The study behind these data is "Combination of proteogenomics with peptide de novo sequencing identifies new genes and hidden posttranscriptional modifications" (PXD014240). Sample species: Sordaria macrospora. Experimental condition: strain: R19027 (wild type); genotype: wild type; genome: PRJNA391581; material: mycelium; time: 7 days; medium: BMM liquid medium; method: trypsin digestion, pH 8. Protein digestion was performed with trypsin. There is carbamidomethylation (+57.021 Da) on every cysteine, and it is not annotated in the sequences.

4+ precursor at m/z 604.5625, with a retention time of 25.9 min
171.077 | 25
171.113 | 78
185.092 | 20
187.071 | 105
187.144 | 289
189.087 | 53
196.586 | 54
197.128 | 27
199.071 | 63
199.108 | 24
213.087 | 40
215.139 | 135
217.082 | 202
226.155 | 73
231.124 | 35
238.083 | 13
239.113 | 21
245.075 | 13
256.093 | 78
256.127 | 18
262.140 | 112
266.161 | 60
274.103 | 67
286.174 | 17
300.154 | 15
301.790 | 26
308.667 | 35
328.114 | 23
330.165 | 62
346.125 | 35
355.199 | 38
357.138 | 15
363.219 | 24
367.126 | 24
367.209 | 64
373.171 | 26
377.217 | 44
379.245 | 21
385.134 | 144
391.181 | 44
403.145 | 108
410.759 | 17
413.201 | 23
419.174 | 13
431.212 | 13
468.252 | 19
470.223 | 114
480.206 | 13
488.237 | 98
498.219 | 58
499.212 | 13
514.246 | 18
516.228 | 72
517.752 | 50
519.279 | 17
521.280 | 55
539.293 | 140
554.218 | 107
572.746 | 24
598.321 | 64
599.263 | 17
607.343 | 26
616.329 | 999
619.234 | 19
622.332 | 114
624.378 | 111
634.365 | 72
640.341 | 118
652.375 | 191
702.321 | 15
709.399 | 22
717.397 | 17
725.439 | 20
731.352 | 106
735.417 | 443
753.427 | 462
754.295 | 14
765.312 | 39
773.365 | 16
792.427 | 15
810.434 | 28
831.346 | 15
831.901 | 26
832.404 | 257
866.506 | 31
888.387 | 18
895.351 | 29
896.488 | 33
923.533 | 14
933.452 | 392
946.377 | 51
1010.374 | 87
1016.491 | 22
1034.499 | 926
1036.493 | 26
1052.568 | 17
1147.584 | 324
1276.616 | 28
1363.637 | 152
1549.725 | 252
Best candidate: KHTTAITIGESEITTTDPKEDK
Estimated probability: 0.99
Modifications: none
Precursor mass error: +1.3 ppm
Matched intensity: 82%
Bonds covered: 19 of 21
Protein match: Uncharacterized protein (SMACR_07569, A0A8S9A337)
Position in protein: 46-67
Protein's organism: Sordaria macrospora
Observed mass: 2414.221 Da
Residues whose order the peaks leave open: K1-H2, D21-K22
What each peak is: y5 (616.33), y9 (1034.50), b7 (753.43), b7-H2O (735.42), y8 (933.45), y10 (1147.58), internal-IT-CO (187.14), y7 (832.40), y14 (1549.73), internal-ES (217.08), b6 (652.38), y12 (1363.64), b5 (539.29), internal-IT (215.14), internal-DPKE (470.22), y2 (262.14), a6 (624.38), internal-GESE (403.15), y6 (731.35), internal-GE (187.07), internal-GES-H2O (256.09), internal-IG (171.11), internal-PK (226.16), b6-H2O (634.37), internal-GES (274.10), y5-H2O (598.32), b3 (367.21), internal-ES-H2O (199.07), internal-SEI (330.17), b2 (266.16), b5-H2O (521.28), internal-ES-CO (189.09), y9++ (517.75), y3 (391.18), b7++ (377.22), internal-DP (213.09), internal-PKE (355.20), internal-ESE (346.13), y5++ (308.67), b8 (866.51), y11 (1276.62), internal-IT-H2O (197.13), y15++ (831.90), y3-H2O (373.17), internal-ESE-H2O (328.11), y9-H2O (1016.49), internal-HT (239.11), internal-DP-CO (185.09), b4 (468.25), b10 (1052.57), internal-TAI (286.17), y4 (519.28), y5-NH3++ (300.15), b15++ (792.43), b9 (923.53), internal-TTTD (419.17), internal-SEIT (431.21), internal-ED (245.08)